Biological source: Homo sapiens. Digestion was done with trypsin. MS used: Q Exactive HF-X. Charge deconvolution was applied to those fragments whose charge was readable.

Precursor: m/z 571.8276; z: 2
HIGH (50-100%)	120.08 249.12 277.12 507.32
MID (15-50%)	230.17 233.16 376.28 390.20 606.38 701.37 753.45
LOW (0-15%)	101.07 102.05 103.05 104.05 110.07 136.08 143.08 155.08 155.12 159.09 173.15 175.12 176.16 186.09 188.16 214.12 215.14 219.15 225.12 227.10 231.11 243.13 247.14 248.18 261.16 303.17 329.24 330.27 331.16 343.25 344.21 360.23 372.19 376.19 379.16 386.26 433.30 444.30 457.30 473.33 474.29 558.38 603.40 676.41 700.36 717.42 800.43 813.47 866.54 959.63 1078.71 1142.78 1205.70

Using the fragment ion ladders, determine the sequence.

Given a precursor m/z of 571.8276 and a charge of 2+, the neutral mass equals 1141.641 Da.

From a start of water plus a proton (19.018), the y ions read from the C-terminal end:
y1 376.28: +357.26 = K(+229.16)
y2 507.32: +131.04 = M
y3 606.38: +99.06 = V
y4 753.45: +147.07 = F
y5 866.54: +113.09 = L/I
From the end of the y ladder to the whole peptide (MH+): 276.11 = a mass that would fit E + F

With a proton (1.007) as the starting point, the b ladder from the N-terminus reads:
b2 277.12: +276.11 = a mass that would fit E + F
b3 390.20: +113.08 = L/I

From these steps alone: [276.11]LFVMK(tmt). I and L are not distinguished.

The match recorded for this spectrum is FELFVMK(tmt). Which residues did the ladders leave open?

276.11 = FE (calculated 276.111)
Its calculated mass is 1141.641 Da, and the precursor gives 1141.641.

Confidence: 0.95
Peaks accounted for: 277.12 b(2), 120.08 imm F, 507.32 y(2), 249.12 a(2), 606.38 y(3), 376.28 y(1), 230.17 whole tag, 753.45 y(4), 233.16 LF-CO internal, 390.20 b(3), 261.16 LF internal, 219.15 FV-CO internal, 866.54 y(5), 243.13 EL internal, 247.14 FV internal, 102.05 imm E, 215.14 EL-CO internal, 372.19 b(3)-H2O, 104.05 imm M, 225.12 EL-H2O internal, 360.23 LFV internal